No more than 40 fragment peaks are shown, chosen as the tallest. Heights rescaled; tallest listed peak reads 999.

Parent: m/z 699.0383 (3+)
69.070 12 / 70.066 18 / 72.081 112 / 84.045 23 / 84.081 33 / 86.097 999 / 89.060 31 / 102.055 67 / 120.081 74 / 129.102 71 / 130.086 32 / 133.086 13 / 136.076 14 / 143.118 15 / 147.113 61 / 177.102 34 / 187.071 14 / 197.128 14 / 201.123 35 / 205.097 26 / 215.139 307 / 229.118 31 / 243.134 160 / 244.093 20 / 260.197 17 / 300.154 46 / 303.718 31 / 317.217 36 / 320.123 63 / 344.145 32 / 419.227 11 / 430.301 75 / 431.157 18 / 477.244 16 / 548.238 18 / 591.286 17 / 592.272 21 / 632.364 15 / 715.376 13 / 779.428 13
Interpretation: LEGFDIDLADKVFSDLGIK [high, 90%]
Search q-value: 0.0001; Observed mass: 2094.093 Da; Order taken from the database: L1-E2, F4-V12, S14-D15
Labelled peaks:
  72.081 immonium V
  84.045 immonium E-H2O
  84.081 immonium K-NH3
  86.097 immonium L/I
  102.055 immonium E
  120.081 immonium F
  129.102 y1-H2O+
  130.086 y1-NH3+
  147.113 y1+
  177.102 int. GF-CO
  187.071 int. EG
  201.123 int. DI-CO
  205.097 int. GF
  215.139 a2+
  229.118 int. DI
  243.134 b2+
  260.197 y2+
  300.154 b3+
  317.217 y3+
  320.123 int. GFD
  344.145 int. DID
  430.301 y4+
  632.364 y6+
  779.428 y7+

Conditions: Sample source (organism): Fructobacillus tropaeoli. The proteins underwent trypsin digestion. The instrument was Q Exactive HF, and the fragmentation method was HCD.